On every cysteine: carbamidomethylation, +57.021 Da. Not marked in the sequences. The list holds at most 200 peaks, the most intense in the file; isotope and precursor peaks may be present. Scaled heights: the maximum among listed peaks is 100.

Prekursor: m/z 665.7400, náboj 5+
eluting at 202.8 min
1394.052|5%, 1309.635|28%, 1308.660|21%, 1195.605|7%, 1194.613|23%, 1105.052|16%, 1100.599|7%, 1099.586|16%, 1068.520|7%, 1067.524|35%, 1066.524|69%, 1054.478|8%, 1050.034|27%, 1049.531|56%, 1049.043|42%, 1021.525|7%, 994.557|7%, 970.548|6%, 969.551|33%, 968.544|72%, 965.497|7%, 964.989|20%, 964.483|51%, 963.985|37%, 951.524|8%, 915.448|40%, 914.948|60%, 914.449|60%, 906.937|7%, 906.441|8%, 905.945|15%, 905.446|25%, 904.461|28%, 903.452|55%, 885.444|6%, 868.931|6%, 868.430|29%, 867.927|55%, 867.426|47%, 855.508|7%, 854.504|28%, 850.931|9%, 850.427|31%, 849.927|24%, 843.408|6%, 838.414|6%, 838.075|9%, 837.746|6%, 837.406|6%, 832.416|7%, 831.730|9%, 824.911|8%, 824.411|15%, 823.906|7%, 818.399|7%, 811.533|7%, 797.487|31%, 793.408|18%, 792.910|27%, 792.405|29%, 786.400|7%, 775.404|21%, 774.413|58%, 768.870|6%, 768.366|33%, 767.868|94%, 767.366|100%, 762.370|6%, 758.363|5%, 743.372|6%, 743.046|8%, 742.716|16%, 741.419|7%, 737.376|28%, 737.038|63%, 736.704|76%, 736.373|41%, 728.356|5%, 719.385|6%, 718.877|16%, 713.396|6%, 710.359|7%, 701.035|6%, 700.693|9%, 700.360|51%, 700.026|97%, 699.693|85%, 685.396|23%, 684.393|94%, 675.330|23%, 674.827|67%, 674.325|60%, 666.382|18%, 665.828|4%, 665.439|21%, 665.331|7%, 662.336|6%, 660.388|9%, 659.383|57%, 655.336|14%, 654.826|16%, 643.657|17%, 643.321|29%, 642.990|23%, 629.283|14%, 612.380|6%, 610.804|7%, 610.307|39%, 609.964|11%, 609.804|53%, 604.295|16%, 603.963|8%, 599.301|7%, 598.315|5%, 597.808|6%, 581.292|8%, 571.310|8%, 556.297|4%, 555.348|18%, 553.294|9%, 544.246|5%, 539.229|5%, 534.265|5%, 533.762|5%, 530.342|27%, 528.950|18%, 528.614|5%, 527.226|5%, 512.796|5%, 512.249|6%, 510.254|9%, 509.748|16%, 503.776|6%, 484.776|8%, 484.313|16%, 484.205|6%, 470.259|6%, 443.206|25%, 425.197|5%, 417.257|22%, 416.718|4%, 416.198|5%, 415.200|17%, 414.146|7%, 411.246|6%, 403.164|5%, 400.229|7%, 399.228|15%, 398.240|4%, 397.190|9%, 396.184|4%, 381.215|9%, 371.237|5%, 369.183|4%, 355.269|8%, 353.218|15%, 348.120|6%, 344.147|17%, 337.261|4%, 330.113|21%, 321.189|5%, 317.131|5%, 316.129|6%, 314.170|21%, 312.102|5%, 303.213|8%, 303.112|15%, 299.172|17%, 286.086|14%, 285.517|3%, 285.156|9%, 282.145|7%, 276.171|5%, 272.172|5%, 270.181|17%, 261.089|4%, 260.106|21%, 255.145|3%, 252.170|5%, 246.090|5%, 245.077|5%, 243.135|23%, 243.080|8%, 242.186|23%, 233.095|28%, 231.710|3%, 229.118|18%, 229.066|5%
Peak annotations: 700.026 y17^3+ M+1; 684.393 b6; 699.693 y17^3+; 968.544 b9; 1066.524 y8; 914.948 y14^2+ M+1; 914.449 y14^2+; 774.413 y6; 659.383 y5; 903.452 y7; 700.360 y17^3+ M+2; 964.483 y15^2+ M+1; 1049.043 y17^2+; 915.448 y14^2+ M+2; 963.985 y15^2+; 1067.524 y8 M+1; 969.551 b9 M+1; 850.427 y13^2+ M+1; 797.487 b7; 643.321 y15^3+ M+1; 792.405 y12^2+; 233.095 internal MQ[Deamidated]-CO; 854.504 b8; 904.461 y7 M+1; 530.342 y4; 792.910 y12^2+ M+1; 905.446 y14-H2O^2+; 849.927 y13^2+; 642.990 y15^3+; 685.396 b6 M+1; 243.135 internal LE; 1194.613 y9; 242.186 b2; 417.257 y3; 314.170 internal LEA; 1308.660 y10; 964.989 y15^2+ M+2; 555.348 b5; 229.118 internal VE; 793.408 y12^2+ M+2; 643.657 y15^3+ M+2; 344.147 internal VED; 270.181 internal GLV; 484.313 b4; 654.826 y10^2+; 1099.586 b10; 1105.052 y18-NH3^2+; 718.877 y11^2+; 742.716 y18^3+; 303.112 internal GNM; 905.945 y14-H2O^2+ M+1; 824.411 y20^3+; 609.964 y14^3+; 850.931 y13^2+ M+2; 285.156 internal LGN; 660.388 y5 M+1; 700.693 y17^3+ M+3; 951.524 b9-NH3; 906.441 y14-H2O^2+ M+2; 484.776 b9^2+; 303.213 y2; 355.269 b3; 743.046 y18^3+ M+1; 1068.520 y8 M+2; 786.400 y19^3+; 710.359 y11-NH3^2+; 906.937 y14-H2O^2+ M+3; 1100.599 b10 M+1; 965.497 y15^2+ M+3; 855.508 b8 M+1; 843.408 y21^3+; 885.444 y7-H2O; 970.548 b9 M+2; 662.336 p-NH3^5+; 719.385 y11^2+ M+1; 597.808 y9^2+; 598.315 y9^2+ M+1; 371.237 internal KNK; 321.189 y5-H2O^2+; 534.265 y8^2+ M+1; 276.171 internal FK; 533.762 y8^2+; 416.198 internal LGNM; 245.077 internal ED; 528.614 y12^3+; 246.090 internal NM; 337.261 b3-H2O; 261.089 internal MQ[Deamidated]
Top hit: LKLEAELGNMQ[Deamidated]GLVEDFKNKYEDEINKR
Certainty: about even
Runners-up: LKLEAELGNMQGLVEDFKNKYEDEINKR with an M+1 precursor, about even
The extra dalton could be deamidation or an isotope peak.
Taxon: Homo sapiens; Precursor neutral mass: 3323.664 Da

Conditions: Derived from Homo sapiens. Proteins were cut into peptides with trypsin. Fragmentation method: HCD.